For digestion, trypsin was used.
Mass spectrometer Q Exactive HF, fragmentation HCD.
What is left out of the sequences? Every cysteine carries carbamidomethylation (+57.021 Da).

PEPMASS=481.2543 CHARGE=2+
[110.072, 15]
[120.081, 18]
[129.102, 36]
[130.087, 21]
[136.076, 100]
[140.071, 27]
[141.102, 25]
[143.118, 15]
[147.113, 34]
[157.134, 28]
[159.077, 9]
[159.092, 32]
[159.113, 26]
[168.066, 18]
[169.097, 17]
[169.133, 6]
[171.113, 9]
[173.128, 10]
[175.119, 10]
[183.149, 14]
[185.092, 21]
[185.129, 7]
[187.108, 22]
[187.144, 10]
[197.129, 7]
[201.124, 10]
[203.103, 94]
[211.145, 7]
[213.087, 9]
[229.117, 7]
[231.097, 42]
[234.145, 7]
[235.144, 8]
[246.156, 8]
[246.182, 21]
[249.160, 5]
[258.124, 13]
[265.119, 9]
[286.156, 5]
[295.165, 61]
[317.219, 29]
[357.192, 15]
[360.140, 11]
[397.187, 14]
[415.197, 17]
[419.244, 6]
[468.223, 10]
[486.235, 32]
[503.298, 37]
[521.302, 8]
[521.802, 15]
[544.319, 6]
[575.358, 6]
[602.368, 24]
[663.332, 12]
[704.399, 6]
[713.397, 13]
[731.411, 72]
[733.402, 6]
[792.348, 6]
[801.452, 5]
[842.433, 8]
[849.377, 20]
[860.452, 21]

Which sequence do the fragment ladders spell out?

The precursor has m/z 481.2543 and charge 2+, which gives a neutral mass of 960.494 Da.

y fragments, read from the C-terminus, starting with one water and one proton (19.018):
y1 147.113: +128.095 = K
y2 246.182: +99.069 = V
y3 317.219: +71.037 = A
y4 503.298: +186.079 = W
y5 602.368: +99.070 = V
y6 731.411: +129.043 = E
y7 860.452: +129.041 = E
Subtract the last y ion from the whole peptide (MH+): 101.05 = T

b ladder, starting at 1.007 for a proton, read from the N-terminus:
b2 231.097: +230.090 = perhaps E + T, or M + V (order unknown)
b3 360.140: +129.043 = E

Peptide matched to the spectrum: TEEVWAVK, computed mass 960.492 Da.

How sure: 0.99
Identified fragments: a2 at 203.103; y6 at 731.411; b2 at 231.097; y4 at 503.298; y1-H2O at 129.102; y1 at 147.113; internal-EVWA at 486.235; imm. W at 159.092; y3 at 317.219; y5 at 602.368; y1-NH3 at 130.087; y7 at 860.452; y2 at 246.182; internal-EVW at 415.197; internal-VWA at 357.192; internal-EVW-H2O at 397.187; y6-H2O at 713.397; b3 at 360.140; b2-H2O at 213.087